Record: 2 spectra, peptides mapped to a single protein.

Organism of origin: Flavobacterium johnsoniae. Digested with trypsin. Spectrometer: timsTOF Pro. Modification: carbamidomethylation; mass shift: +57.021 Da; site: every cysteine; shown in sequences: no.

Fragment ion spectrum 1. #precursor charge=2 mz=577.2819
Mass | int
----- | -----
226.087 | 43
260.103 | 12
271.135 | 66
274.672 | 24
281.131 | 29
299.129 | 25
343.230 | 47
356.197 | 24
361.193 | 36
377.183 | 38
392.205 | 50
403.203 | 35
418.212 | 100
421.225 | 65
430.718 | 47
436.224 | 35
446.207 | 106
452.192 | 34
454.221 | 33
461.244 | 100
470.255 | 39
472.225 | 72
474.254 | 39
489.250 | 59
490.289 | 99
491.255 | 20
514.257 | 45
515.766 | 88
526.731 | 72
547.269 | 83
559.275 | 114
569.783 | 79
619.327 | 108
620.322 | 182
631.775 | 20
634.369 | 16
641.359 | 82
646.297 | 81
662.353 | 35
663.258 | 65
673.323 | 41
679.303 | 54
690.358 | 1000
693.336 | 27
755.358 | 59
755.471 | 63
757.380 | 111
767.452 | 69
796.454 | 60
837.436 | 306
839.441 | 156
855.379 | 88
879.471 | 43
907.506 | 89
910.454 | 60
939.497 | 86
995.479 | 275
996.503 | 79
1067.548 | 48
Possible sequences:
* SAGTFAQ[+0.9840]LMAR - probable, 90%
Peak assignments: 690.358 = y6, 837.436 = y7, 995.479 = y9, 619.327 = y5, 446.207 = b5-H2O, 461.244 = internal FAQ[+0.9840]L, 490.289 = y4, 646.297 = b7-H2O, 489.250 = y9-H2O++, 673.323 = y6-NH3, 377.183 = internal AGTF

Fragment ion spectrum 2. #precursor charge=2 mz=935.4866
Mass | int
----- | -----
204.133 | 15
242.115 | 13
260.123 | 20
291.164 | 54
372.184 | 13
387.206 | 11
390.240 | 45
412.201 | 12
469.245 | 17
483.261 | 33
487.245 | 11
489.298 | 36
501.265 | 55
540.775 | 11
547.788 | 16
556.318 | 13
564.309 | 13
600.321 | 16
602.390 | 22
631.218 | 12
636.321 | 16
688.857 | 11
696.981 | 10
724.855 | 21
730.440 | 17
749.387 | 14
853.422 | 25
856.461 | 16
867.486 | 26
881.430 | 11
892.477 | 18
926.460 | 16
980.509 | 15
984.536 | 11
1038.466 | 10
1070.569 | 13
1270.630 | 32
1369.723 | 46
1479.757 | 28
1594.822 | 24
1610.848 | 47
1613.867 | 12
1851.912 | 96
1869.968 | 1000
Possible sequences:
* SATIGAVSNSDHQLVVSGK - confident, 99%
Peak assignments: 1869.968 = parent, 501.265 = b6, 291.164 = y3, 1610.848 = y16, 1369.723 = y13, 390.240 = y4, 489.298 = y5, 483.261 = b6-H2O, 1270.630 = y12, 1479.757 = y15-H2O, 853.422 = b18-H2O++, 602.390 = y6, 260.123 = b3, 730.440 = y7, 856.461 = y17++, 204.133 = y2, 749.387 = y15++, 242.115 = b3-H2O, 372.184 = internal AVSN

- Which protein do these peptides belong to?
  Large ribosomal subunit protein uL2 (rplB, A5FMZ7).

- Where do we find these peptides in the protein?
  SAGTFAQLMAR (157-167), SATIGAVSNSDHQLVVSGK (189-207).

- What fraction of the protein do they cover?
  Out of 274 residues, 30; that is 11%.